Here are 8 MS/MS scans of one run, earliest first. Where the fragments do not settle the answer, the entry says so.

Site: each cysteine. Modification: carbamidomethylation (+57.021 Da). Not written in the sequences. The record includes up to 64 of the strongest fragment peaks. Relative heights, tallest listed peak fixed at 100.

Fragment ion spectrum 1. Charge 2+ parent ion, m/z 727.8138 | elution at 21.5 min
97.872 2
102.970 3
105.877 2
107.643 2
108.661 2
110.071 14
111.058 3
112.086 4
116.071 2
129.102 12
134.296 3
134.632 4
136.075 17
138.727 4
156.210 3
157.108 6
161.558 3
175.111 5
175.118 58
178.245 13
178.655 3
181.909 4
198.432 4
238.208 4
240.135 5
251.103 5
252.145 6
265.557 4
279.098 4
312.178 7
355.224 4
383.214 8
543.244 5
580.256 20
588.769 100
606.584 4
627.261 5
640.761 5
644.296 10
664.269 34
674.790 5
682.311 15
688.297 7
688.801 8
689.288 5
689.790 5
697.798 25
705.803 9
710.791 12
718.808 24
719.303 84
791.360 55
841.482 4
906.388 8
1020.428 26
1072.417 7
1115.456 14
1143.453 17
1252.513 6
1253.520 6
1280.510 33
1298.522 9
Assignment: YDRNDFTCAHR
Conf.: 99%
Fragment matches:
97.872 2 none
102.970 3 none
105.877 2 none
107.643 2 none
108.661 2 none
110.071 14 imm(H)
111.058 3 none
112.086 4 imm(R-NH3)
116.071 2 none
129.102 12 none
134.296 3 none
134.632 4 none
136.075 17 imm(Y)
138.727 4 none
156.210 3 none
157.108 6 y1-H2O+
161.558 3 none
175.111 5 none
175.118 58 y1+
178.245 13 none
178.655 3 none
181.909 4 none
198.432 4 none
238.208 4 none
240.135 5 none
251.103 5 a2+
252.145 6 none
265.557 4 none
279.098 4 b2+
312.178 7 y2+
355.224 4 none
383.214 8 y3+
543.244 5 y4+
580.256 20 y9-NH3++
588.769 100 y9++
606.584 4 none
627.261 5 y5-NH3+
640.761 5 b10++
644.296 10 y5+
664.269 34 b5+
674.790 5 none
682.311 15 none
688.297 7 none
688.801 8 none
689.288 5 none
689.790 5 none
697.798 25 none
705.803 9 none
710.791 12 none
718.808 24 precursor-H2O++
719.303 84 precursor-NH3++
791.360 55 y6+
841.482 4 none
906.388 8 y7+
1020.428 26 y8+
1072.417 7 b8+
1115.456 14 a9+
1143.453 17 b9+
1252.513 6 a10+
1253.520 6 a10+ iso1
1280.510 33 b10+
1298.522 9 none

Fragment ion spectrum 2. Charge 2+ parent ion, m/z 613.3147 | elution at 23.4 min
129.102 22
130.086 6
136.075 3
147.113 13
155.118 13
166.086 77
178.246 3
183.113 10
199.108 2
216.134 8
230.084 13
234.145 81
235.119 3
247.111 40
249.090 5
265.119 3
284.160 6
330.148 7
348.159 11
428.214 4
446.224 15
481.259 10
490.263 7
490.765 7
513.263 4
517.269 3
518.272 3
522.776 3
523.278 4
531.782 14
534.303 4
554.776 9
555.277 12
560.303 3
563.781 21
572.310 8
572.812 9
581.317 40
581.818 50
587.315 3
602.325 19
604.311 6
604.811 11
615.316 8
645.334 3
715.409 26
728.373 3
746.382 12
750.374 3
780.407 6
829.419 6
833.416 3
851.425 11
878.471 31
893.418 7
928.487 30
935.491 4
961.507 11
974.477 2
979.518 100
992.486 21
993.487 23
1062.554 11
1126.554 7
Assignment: VM(+15.99)TYLRPDSK
Conf.: 99%
Fragment matches:
129.102 22 y1-H2O+
130.086 6 y1-NH3+
136.075 3 imm(Y)
147.113 13 y1+
155.118 13 none
166.086 77 none
178.246 3 none
183.113 10 b2-CH4SO+
199.108 2 none
216.134 8 y2-H2O+
230.084 13 none
234.145 81 y2+
235.119 3 none
247.111 40 b2+
249.090 5 internal M(+15.99)T
265.119 3 internal TY
284.160 6 b3-CH4SO+
330.148 7 b3-H2O+
348.159 11 b3+
428.214 4 y4-H2O+
446.224 15 y4+
481.259 10 y8-H2O++
490.263 7 y8++
490.765 7 y8++ iso1
513.263 4 none
517.269 3 none
518.272 3 none
522.776 3 none
523.278 4 none
531.782 14 y9-CH4SO++
534.303 4 internal TYLR
554.776 9 y9-H2O++
555.277 12 y9-H2O++ iso1
560.303 3 b5-CH4SO+
563.781 21 y9++
572.310 8 none
572.812 9 none
581.317 40 precursor-CH4SO++
581.818 50 precursor-CH4SO++ iso1
587.315 3 none
602.325 19 y5+
604.311 6 precursor-H2O++
604.811 11 none
615.316 8 none
645.334 3 none
715.409 26 y6+
728.373 3 none
746.382 12 none
750.374 3 none
780.407 6 b6+
829.419 6 none
833.416 3 none
851.425 11 none
878.471 31 y7+
893.418 7 none
928.487 30 b8-CH4SO+
935.491 4 none
961.507 11 y8-H2O+
974.477 2 b8-H2O+
979.518 100 y8+
992.486 21 b8+
993.487 23 b8+ iso1
1062.554 11 y9-CH4SO+
1126.554 7 y9+

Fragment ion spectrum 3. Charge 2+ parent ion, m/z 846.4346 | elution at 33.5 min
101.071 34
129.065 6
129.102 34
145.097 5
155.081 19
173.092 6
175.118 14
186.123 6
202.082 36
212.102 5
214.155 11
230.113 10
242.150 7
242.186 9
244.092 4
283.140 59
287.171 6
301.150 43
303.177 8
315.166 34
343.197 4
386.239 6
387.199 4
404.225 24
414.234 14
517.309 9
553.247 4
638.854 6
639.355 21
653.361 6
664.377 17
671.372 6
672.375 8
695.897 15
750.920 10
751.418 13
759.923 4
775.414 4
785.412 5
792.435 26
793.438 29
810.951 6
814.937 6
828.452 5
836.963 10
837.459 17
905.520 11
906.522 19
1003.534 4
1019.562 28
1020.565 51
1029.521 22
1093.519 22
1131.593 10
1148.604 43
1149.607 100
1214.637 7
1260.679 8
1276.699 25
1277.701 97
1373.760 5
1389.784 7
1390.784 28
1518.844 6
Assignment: SNIVGKPMAQLMM(+15.99)QK
Conf.: 50%
Alternatives: SNIVGKPMAQLM(+15.99)MQK, probability 40%
Fragment matches for the leading candidate:
101.071 34 imm(Q)
129.065 6 none
129.102 34 y1-H2O+
145.097 5 none
155.081 19 none
173.092 6 none
175.118 14 none
186.123 6 none
202.082 36 b2+
212.102 5 none
214.155 11 none
230.113 10 none
242.150 7 none
242.186 9 none
244.092 4 none
283.140 59 none
287.171 6 a3+
301.150 43 none
303.177 8 none
315.166 34 b3+
343.197 4 none
386.239 6 a4+
387.199 4 none
404.225 24 none
414.234 14 b4+
517.309 9 none
553.247 4 y4+
638.854 6 none
639.355 21 none
653.361 6 none
664.377 17 none
671.372 6 none
672.375 8 none
695.897 15 none
750.920 10 none
751.418 13 none
759.923 4 none
775.414 4 none
785.412 5 none
792.435 26 none
793.438 29 none
810.951 6 none
814.937 6 none
828.452 5 none
836.963 10 none
837.459 17 none
905.520 11 none
906.522 19 none
1003.534 4 none
1019.562 28 none
1020.565 51 none
1029.521 22 y9-CH4SO+
1093.519 22 y9+
1131.593 10 none
1148.604 43 none
1149.607 100 none
1214.637 7 y11-CH4SO+
1260.679 8 none
1276.699 25 none
1277.701 97 none
1373.760 5 none
1389.784 7 none
1390.784 28 none
1518.844 6 none
Likely co-fragmented peptide: ATQIKENIQFITQR (2+, m/z 845.47): 173.092 (b2+) | 175.118 (y1+) | 301.150 (b3+) | 303.177 (y2+) | 404.225 (y3+) | 517.309 (y4+) | 664.377 (y5+) | 671.372 (b6+) | 785.412 (b7+) | 792.435 (y6+) | 905.520 (y7+) | 1019.562 (y8+) | 1148.604 (y9+) | 1276.699 (y10+) | 1389.784 (y11+)

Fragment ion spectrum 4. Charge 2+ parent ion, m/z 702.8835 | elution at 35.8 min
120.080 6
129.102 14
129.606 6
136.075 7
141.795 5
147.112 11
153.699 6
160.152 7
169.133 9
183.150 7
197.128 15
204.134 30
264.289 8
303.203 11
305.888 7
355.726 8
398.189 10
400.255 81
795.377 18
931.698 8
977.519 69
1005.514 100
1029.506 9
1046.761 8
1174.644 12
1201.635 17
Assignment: RFFENTPIPVGK
Conf.: 90%
Fragment matches:
120.080 6 imm(F)
129.102 14 y1-H2O+
129.606 6 none
136.075 7 none
141.795 5 none
147.112 11 y1+
153.699 6 none
160.152 7 none
169.133 9 internal PV-CO
183.150 7 none
197.128 15 internal PV
204.134 30 y2+
264.289 8 none
303.203 11 y3+
305.888 7 none
355.726 8 none
398.189 10 b6++
400.255 81 y4+
795.377 18 b6+
931.698 8 none
977.519 69 a8+
1005.514 100 b8+
1029.506 9 none
1046.761 8 none
1174.644 12 none
1201.635 17 b10+

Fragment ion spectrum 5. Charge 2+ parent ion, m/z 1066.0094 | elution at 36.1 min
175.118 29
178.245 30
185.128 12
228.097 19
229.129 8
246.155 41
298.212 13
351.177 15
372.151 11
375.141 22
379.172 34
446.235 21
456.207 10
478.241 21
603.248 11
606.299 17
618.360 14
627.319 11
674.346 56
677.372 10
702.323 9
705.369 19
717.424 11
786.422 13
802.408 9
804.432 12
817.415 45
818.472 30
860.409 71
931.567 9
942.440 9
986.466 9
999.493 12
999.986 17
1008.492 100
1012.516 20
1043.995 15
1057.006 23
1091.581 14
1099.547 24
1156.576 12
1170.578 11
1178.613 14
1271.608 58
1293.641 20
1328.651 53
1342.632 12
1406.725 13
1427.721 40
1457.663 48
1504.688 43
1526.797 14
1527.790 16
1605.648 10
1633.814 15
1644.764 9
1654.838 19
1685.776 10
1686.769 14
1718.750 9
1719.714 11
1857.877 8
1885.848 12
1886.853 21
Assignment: DQQVRPSMITDADVEAEAR
Conf.: 99%
Fragment matches:
175.118 29 y1+
178.245 30 none
185.128 12 none
228.097 19 none
229.129 8 y2-NH3+
246.155 41 y2+
298.212 13 none
351.177 15 none
372.151 11 b3+
375.141 22 none
379.172 34 none
446.235 21 y4+
456.207 10 none
478.241 21 none
603.248 11 none
606.299 17 none
618.360 14 none
627.319 11 b5+
674.346 56 y6+
677.372 10 none
702.323 9 none
705.369 19 none
717.424 11 none
786.422 13 none
802.408 9 none
804.432 12 none
817.415 45 none
818.472 30 none
860.409 71 y8+
931.567 9 none
942.440 9 b8+
986.466 9 none
999.493 12 y18-H2O++
999.986 17 y18-NH3++
1008.492 100 y18++
1012.516 20 none
1043.995 15 none
1057.006 23 precursor-H2O++
1091.581 14 none
1099.547 24 none
1156.576 12 b10+
1170.578 11 none
1178.613 14 none
1271.608 58 b11+
1293.641 20 none
1328.651 53 none
1342.632 12 b12+
1406.725 13 none
1427.721 40 none
1457.663 48 b13+
1504.688 43 y14+
1526.797 14 none
1527.790 16 none
1605.648 10 none
1633.814 15 none
1644.764 9 none
1654.838 19 none
1685.776 10 b15+
1686.769 14 b15+ iso1
1718.750 9 none
1719.714 11 none
1857.877 8 none
1885.848 12 b17+
1886.853 21 b17+ iso1

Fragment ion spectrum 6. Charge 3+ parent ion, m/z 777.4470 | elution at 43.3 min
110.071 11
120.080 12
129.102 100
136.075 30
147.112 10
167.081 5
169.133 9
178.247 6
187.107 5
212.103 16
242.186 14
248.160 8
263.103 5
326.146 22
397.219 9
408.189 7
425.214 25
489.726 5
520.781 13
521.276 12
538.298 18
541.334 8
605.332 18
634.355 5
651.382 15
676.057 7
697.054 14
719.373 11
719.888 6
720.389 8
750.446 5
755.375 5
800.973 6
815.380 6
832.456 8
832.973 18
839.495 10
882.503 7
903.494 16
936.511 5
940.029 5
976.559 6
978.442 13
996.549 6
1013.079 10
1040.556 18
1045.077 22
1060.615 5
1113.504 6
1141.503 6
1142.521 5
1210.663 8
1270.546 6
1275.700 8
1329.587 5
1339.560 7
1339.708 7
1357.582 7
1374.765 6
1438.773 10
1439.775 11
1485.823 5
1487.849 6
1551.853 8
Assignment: LKPNNVLIVEGIHALNPM(+15.99)LTK
Conf.: 99%
Fragment matches:
110.071 11 imm(H)
120.080 12 none
129.102 100 y1-H2O+
136.075 30 none
147.112 10 y1+
167.081 5 none
169.133 9 none
178.247 6 none
187.107 5 none
212.103 16 none
242.186 14 b2+
248.160 8 y2+
263.103 5 none
326.146 22 internal PNN
397.219 9 none
408.189 7 none
425.214 25 internal PNNV
489.726 5 none
520.781 13 y9++
521.276 12 none
538.298 18 internal PNNVL
541.334 8 y5-CH4SO+
605.332 18 y5+
634.355 5 none
651.382 15 internal PNNVLI
676.057 7 none
697.054 14 y19+++
719.373 11 y6+
719.888 6 y13++
720.389 8 y13++ iso1
750.446 5 none
755.375 5 none
800.973 6 y15-CH4SO++
815.380 6 none
832.456 8 y7+
832.973 18 y15++
839.495 10 y8-CH4SO+
882.503 7 y16++
903.494 16 y8+
936.511 5 none
940.029 5 none
976.559 6 y9-CH4SO+
978.442 13 none
996.549 6 y18++
1013.079 10 y19-CH4SO++
1040.556 18 y9+
1045.077 22 y19++
1060.615 5 none
1113.504 6 none
1141.503 6 none
1142.521 5 none
1210.663 8 y11+
1270.546 6 none
1275.700 8 y12-CH4SO+
1329.587 5 none
1339.560 7 none
1339.708 7 y12+
1357.582 7 none
1374.765 6 y13-CH4SO+
1438.773 10 y13+
1439.775 11 y13+ iso1
1485.823 5 none
1487.849 6 y14-CH4SO+
1551.853 8 y14+

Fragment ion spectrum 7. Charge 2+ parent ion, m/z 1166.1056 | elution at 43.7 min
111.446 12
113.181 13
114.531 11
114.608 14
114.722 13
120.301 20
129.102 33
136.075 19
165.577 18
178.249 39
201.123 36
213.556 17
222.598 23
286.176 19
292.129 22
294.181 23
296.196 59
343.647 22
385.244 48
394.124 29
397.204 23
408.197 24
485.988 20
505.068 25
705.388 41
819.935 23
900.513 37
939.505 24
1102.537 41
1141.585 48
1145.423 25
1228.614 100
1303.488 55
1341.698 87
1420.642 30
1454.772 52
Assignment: VTLAYDDVLLSSSYVSGTNKAK
Conf.: 90%
Fragment matches:
111.446 12 none
113.181 13 none
114.531 11 none
114.608 14 none
114.722 13 none
120.301 20 none
129.102 33 y1-H2O+
136.075 19 imm(Y)
165.577 18 none
178.249 39 none
201.123 36 b2+
213.556 17 none
222.598 23 none
286.176 19 internal TLA
292.129 22 none
294.181 23 none
296.196 59 b3-H2O+
343.647 22 none
385.244 48 b4+
394.124 29 internal YDD
397.204 23 none
408.197 24 none
485.988 20 none
505.068 25 none
705.388 41 y7+
819.935 23 none
900.513 37 none
939.505 24 none
1102.537 41 none
1141.585 48 y11+
1145.423 25 none
1228.614 100 y12+
1303.488 55 none
1341.698 87 y13+
1420.642 30 none
1454.772 52 y14+

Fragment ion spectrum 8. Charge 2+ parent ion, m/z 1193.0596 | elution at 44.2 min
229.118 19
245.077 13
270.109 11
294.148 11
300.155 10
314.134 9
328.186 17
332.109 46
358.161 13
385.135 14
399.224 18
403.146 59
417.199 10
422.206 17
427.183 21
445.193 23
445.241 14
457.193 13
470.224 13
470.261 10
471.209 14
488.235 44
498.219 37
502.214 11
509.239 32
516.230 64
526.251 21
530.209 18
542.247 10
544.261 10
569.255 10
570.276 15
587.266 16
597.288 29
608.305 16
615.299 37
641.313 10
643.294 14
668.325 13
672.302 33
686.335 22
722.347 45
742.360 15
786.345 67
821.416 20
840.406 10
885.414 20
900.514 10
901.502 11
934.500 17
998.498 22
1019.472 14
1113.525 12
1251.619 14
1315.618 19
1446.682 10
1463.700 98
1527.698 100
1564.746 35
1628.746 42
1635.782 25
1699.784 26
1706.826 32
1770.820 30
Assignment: ASEDLVAATPDTTDLVNYSGAM(+15.99)K
Conf.: 99%
Fragment matches:
229.118 19 internal DL
245.077 13 internal ED
270.109 11 b3-H2O+
294.148 11 y2+
300.155 10 none
314.134 9 internal TPD
328.186 17 internal DLV
332.109 46 internal SED
358.161 13 internal EDL
385.135 14 b4-H2O+
399.224 18 internal DLVA
403.146 59 b4+
417.199 10 none
422.206 17 y4+
427.183 21 none
445.193 23 internal SEDL
445.241 14 y5-CH4SO+
457.193 13 none
470.224 13 none
470.261 10 none
471.209 14 none
488.235 44 a5+
498.219 37 b5-H2O+
502.214 11 none
509.239 32 y5+
516.230 64 b5+
526.251 21 none
530.209 18 internal PDTTD
542.247 10 none
544.261 10 none
569.255 10 none
570.276 15 none
587.266 16 none
597.288 29 b6-H2O+
608.305 16 y6-CH4SO+
615.299 37 b6+
641.313 10 none
643.294 14 internal PDTTDL
668.325 13 b7-H2O+
672.302 33 y6+
686.335 22 b7+
722.347 45 y7-CH4SO+
742.360 15 none
786.345 67 y7+
821.416 20 y8-CH4SO+
840.406 10 b9-H2O+
885.414 20 y8+
900.514 10 none
901.502 11 none
934.500 17 y9-CH4SO+
998.498 22 y9+
1019.472 14 none
1113.525 12 y10+
1251.619 14 y12-CH4SO+
1315.618 19 y12+
1446.682 10 none
1463.700 98 y14-CH4SO+
1527.698 100 y14+
1564.746 35 y15-CH4SO+
1628.746 42 y15+
1635.782 25 y16-CH4SO+
1699.784 26 y16+
1706.826 32 y17-CH4SO+
1770.820 30 y17+

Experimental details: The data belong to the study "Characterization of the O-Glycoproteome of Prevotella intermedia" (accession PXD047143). The sample under study is from Prevotella intermedia ATCC 25611 = DSM 20706. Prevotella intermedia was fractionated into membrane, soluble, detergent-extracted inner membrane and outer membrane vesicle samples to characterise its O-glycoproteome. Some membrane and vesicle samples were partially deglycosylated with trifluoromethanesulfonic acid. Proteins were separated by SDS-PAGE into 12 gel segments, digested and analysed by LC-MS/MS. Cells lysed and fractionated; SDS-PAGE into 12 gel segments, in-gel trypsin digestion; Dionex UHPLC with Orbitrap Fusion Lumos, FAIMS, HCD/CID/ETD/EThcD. Sample details: strain: ATCC 25611. Enzyme: trypsin. Acquisition was done on Orbitrap Fusion Lumos.